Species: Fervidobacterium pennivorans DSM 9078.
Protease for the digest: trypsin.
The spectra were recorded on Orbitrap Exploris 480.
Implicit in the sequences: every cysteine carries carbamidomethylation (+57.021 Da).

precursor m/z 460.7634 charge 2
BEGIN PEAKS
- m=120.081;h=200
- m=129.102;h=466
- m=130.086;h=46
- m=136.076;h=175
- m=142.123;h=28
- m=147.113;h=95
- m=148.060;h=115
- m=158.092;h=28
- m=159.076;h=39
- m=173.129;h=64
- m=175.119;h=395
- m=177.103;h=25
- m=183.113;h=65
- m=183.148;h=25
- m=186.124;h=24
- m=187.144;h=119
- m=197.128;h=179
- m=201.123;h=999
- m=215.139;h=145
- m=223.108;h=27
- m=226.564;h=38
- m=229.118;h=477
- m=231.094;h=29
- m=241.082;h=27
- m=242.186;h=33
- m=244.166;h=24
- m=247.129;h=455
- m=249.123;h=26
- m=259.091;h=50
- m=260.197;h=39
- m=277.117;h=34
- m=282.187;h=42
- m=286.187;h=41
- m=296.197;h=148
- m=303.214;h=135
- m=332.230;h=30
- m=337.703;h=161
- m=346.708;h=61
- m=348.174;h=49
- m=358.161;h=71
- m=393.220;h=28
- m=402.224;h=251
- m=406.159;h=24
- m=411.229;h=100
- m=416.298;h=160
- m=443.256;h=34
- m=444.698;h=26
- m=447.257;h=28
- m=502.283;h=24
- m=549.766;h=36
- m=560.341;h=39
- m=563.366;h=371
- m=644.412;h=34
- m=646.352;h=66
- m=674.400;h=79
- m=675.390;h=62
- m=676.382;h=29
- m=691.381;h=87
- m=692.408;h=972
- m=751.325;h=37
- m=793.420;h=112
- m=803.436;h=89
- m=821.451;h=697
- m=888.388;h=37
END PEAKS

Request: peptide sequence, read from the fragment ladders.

The precursor appears at m/z 460.7634 with charge 2+; its neutral mass is 919.512 Da.

y ladder as read from the C-terminus, with water plus a proton (19.018) as the base:
y1 175.119: +156.101 = R
y2 303.214: +128.095 = K
y3 416.298: +113.084 = L/I
y4 563.366: +147.068 = F
y5 692.408: +129.042 = E
y6 821.451: +129.043 = E
The last y ion falls 99.07 short of MH+, which corresponds to V

Reading the b ions from the N-terminus, with a proton (1.007) as the start:
b2 229.118: +228.111 = possibly D + L/I, or E + V, or M + P
b3 358.161: +129.043 = E

It matches VEEFLKR, which is 919.513 Da by calculation. Telling L from I takes more than these masses.

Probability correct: 99%
Peaks accounted for: 120.08 [imm(F)], 158.09 [y1-17], 175.12 [y1], 201.12 [a2], 229.12 [b2], 241.08 [internal EE-18], 242.19 [internal LK], 249.12 [internal EF-28], 259.09 [internal EE], 277.12 [internal EF], 282.19 [y4^2], 286.19 [y2-17], 303.21 [y2], 337.70 [y5-18^2], 346.71 [y5^2], 358.16 [b3], 402.22 [y6-18^2], 406.16 [internal EEF], 411.23 [y6^2], 416.30 [y3], 563.37 [y4], 674.40 [y5-18], 692.41 [y5], 803.44 [y6-18], 821.45 [y6]